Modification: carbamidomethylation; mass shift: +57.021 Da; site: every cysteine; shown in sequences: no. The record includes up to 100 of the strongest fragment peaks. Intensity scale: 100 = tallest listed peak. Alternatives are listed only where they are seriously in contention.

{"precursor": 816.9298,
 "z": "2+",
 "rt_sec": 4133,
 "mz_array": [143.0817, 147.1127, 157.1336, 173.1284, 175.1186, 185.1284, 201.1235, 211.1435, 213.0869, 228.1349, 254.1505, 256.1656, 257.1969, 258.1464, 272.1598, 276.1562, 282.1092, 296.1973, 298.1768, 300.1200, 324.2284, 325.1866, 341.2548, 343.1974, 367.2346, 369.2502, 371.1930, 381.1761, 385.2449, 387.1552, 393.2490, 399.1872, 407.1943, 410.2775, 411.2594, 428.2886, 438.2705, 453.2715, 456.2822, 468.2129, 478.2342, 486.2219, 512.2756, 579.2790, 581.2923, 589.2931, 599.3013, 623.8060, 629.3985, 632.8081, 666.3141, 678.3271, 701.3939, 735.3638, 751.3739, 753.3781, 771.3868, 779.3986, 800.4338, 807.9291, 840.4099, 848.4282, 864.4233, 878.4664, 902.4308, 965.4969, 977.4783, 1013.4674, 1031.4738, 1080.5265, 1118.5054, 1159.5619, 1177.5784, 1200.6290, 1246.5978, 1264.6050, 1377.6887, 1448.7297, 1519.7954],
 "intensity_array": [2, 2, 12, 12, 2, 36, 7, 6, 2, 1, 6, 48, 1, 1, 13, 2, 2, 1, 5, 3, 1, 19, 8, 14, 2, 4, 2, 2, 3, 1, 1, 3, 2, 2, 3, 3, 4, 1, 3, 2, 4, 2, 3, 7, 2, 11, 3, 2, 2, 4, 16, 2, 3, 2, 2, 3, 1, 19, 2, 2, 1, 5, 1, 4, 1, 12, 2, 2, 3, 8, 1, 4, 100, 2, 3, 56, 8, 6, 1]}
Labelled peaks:
147.1127  y1 +K
276.1562  y2 +E
407.1943  y3 +M
478.2342  y4 +A
579.2790  y5 +T
666.3141  y6 +S
779.3986  y7 +L
878.4664  y8 +V
965.4969  y9 +S
1080.5265  y10 +D
1177.5784  y11 +P
589.2931  y11(2+)
1264.6050  y12 +S
632.8081  y12(2+)
1377.6887  y13 +L
1448.7297  y14 +A
185.1284  b2 +IA
256.1656  b3 +A
369.2502  b4 +L
456.2822  b5 +S
258.1464  y2-H2O
1159.5619  y11-H2O
1246.5978  y12-H2O
623.8060  y12-H2O(2+)
438.2705  b5-H2O
157.1336  a2
341.2548  a4
428.2886  a5
807.9291  precursor-H2O(2+)
143.0817  internal AA
213.0869  internal PD
282.1092  internal SPD-H2O
298.1768  internal LSP
300.1200  internal SPD
399.1872  internal PDSV
512.2756  internal PDSVL
599.3013  internal PDSVLS
Assignment: IAALSPDSVLSTAMEK
Assignment confidence: 99%
Calculated monoisotopic mass: 1631.8440 Da
Error: +0.6 ppm
Intensity explained: 74%
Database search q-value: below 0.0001
From protein: Nucleoporin NUP188 (SMACR_02230, A0A8S8ZMT2)
Precursor neutral mass: 1631.845 Da
Residues whose order the peaks leave open: I1-A2
Likely co-fragmented peptide: SIAADELM[Oxidation]HNTGTLEGLSGMLDR, charge 3, m/z 816.39; its peaks: y1 175.1186, b2 201.1235, b3 272.1598, b4 343.1974, y6 678.3271, y8 848.4282, y9 977.4783

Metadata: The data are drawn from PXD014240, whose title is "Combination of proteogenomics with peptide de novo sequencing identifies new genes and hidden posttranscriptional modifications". The material is from Sordaria macrospora. Recorded for this sample: strain: R19027 (wild type); genotype: wild type; genome: PRJNA391581; material: mycelium; time: 7 days; medium: BMM liquid medium; method: trypsin digestion, pH 8. The proteins were cleaved with trypsin.